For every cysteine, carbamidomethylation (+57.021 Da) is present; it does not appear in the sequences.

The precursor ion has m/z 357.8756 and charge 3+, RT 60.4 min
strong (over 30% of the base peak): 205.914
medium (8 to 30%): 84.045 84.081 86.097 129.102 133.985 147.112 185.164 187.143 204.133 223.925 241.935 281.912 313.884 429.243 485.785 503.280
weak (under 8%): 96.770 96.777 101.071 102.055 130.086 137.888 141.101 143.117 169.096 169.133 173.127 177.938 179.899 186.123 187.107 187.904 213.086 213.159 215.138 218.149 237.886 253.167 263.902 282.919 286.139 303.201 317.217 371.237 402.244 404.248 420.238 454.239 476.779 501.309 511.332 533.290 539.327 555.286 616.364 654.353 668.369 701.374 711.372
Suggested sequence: TIRPAETVGK (99%)
Modified residues: none
Monoisotopic mass: 1070.6084 Da
Error: -3.2 ppm
Explained intensity: 42%
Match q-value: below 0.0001
Measured neutral mass: 1070.605 Da
Order taken from the database: P4-A5
Fragment ions: a2 (187.143), y8(2+) (429.243), y2 (204.133), y9(2+) (485.785), L/I immonium (86.097), E-18 immonium (84.045), y1-18 (129.102), y1 (147.112), K-17 immonium (84.081), b3(2+) (186.123), y8-18(2+) (420.238), y4 (404.248), E immonium (102.055), y3 (303.201), b5 (539.327), y1-17 (130.086), b6 (668.369), y9-18(2+) (476.779), b3 (371.237), internal RPAE (454.239), y2-17 (187.107), y5 (533.290), a5 (511.332), b2 (215.138), y7 (701.374)

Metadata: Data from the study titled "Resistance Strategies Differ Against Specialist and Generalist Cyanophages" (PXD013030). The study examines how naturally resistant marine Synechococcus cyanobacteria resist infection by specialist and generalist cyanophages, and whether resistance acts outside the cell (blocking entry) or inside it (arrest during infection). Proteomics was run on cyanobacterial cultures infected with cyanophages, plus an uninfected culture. Experimental condition: organism: Synechococcus; treatment: cyanophage infection. The sample was digested using trypsin. Acquisition: HCD on Q Exactive.